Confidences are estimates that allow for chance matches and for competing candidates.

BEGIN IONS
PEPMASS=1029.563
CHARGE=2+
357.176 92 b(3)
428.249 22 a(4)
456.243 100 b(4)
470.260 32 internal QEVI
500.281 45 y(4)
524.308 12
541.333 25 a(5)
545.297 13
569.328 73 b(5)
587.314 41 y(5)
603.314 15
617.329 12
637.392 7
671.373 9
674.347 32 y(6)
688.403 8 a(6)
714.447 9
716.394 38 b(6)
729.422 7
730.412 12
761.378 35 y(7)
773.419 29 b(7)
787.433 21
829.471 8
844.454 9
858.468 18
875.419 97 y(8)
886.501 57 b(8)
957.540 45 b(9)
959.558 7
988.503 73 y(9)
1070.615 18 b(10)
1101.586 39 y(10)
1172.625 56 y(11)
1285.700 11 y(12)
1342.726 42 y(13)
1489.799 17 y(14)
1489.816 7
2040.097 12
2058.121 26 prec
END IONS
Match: VQEVIFGLALLNSSSPDLR - near certain
Share of listed intensity explained: 86% | Bonds covered: 13 of 18 | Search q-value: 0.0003 | Source protein: CCR4-NOT transcription complex subunit 1 (Cnot1, Q6ZQ08) | Residues: 124-142 | Protein's organism: Mus musculus | Neutral mass: 2057.111 Da

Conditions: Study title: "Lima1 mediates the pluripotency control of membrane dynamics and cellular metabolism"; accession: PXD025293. Taxon: Mus musculus. Experimental condition: treatment: proximity-dependent biotinylation of Lima1 interactors; extract: anti-biotin antibody enrichment of biotinylated peptides. The proteins underwent trypsin digestion. Analysis was carried out on timsTOF Pro. Fragment peaks have been charge-reduced to 1+ wherever their charge could be determined.